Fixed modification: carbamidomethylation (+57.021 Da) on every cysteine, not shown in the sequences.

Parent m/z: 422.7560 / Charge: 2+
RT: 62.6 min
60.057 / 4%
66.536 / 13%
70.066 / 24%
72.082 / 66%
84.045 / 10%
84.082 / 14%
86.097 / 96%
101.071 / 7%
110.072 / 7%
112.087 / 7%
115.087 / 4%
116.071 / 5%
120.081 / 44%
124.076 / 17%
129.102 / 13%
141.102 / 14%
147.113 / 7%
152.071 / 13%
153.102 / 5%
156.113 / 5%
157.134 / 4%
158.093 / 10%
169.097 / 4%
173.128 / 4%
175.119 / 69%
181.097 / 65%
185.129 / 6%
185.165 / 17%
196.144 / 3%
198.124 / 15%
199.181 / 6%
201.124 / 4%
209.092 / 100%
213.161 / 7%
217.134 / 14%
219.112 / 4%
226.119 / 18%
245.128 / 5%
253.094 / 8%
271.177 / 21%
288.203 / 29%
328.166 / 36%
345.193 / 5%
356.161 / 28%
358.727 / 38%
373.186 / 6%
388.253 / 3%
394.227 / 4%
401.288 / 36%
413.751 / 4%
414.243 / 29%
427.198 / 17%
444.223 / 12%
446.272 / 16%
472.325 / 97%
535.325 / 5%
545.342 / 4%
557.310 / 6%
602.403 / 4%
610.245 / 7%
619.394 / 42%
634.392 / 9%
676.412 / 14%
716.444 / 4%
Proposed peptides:
1. PQFALIR (prob. 90%)
2. QPFALIR (prob. 5%)
These differ by one swap of neighbours.
PTMs: none; Theoretical neutral mass: 843.4967 Da; Error: +0.9 ppm; Share of listed intensity explained: 61%; Cleavages seen: 5 of 6; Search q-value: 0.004; Species: Myxococcus xanthus; Peptide ends: one end was not made by the enzyme; Order not shown by the fragments: P1-Q2
Ions assigned (first sequence): 175.119 [y1]; 288.203 [y2]; 401.288 [y3]; 472.325 [y4]; 619.394 [y5]; 226.119 [b2]; 373.186 [b3]; 444.223 [b4]; 557.310 [b5]; 158.093 [y1-NH3]; 271.177 [y2-NH3]; 209.092 [b2-NH3]; 356.161 [b3-NH3]; 427.198 [b4-NH3]; 198.124 [a2]; 345.193 [a3]; 413.751 [precursor-H2O++]; 414.243 [precursor-NH3++]; 157.134 [int. AL-CO]; 185.129 [int. AL]; 219.112 [int. FA]; 70.066 [immonium P]; 84.045 [immonium Q-NH3]; 86.097 [immonium L/I]; 101.071 [immonium Q]; 112.087 [immonium R-NH3]; 120.081 [immonium F]

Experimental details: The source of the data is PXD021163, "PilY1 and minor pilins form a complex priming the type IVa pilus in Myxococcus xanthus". Origin (species): Myxococcus xanthus DK 1622. Conditions of this sample: strain: DK1622 derivative. Protein cleavage by trypsin. Note that the instrument was Q Exactive.